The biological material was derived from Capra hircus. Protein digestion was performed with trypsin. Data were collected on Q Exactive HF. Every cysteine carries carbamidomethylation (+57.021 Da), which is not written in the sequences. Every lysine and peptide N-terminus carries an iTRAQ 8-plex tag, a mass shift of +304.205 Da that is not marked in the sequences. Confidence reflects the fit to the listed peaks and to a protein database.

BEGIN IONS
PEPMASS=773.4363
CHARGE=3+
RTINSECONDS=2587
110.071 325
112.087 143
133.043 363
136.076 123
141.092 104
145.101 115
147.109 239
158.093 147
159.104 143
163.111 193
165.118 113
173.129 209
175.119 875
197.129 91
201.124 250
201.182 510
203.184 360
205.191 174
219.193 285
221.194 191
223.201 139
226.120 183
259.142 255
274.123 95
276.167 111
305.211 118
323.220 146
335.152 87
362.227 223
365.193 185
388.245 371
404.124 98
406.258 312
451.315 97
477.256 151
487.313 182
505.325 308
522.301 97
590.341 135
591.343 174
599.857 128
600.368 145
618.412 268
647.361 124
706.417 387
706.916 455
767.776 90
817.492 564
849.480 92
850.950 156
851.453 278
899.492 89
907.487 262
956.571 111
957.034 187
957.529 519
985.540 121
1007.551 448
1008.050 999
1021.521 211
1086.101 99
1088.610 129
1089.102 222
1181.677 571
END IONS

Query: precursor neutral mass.
First m/z − 1.00728, then × 3: 2317.287 Da.

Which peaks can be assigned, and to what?
175.119 = y1+, 1181.677 = y10-NH3+, 817.492 = y7+, 706.916 = y13++ isotope, 706.417 = y13++, 133.043 = C(cam) immonium, 406.258 = b1+, 505.325 = b2+, 851.453 = y15++ isotope, 618.412 = b3+, 907.487 = b5+, 259.142 = y2-NH3+, 1021.521 = b7+, 957.034 = y17++, 487.313 = b2-H2O+, 591.343 = y10-NH3++, 850.950 = y15++, 158.093 = y1-NH3+, 112.087 = R-NH3 immonium, 599.857 = y10++, 305.211 = tag ion, 956.571 = y8-NH3+, 276.167 = y2+, 404.124 = int(CEGG), 522.301 = y4+, 849.480 = b13++, 767.776 = precursor-NH3+++

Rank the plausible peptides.
TVLCEGGVPQRPVVFVTR 0.99

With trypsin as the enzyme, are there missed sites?
Missed cleavages: none.

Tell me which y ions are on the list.
y1, y2, y4, y7, y10, y13, y15 and y17.

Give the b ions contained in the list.
b1, b2, b3, b5, b7 and b13.

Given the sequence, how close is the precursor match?
The calculated m/z equals 773.4367; accordingly, the error equals -0.5 ppm.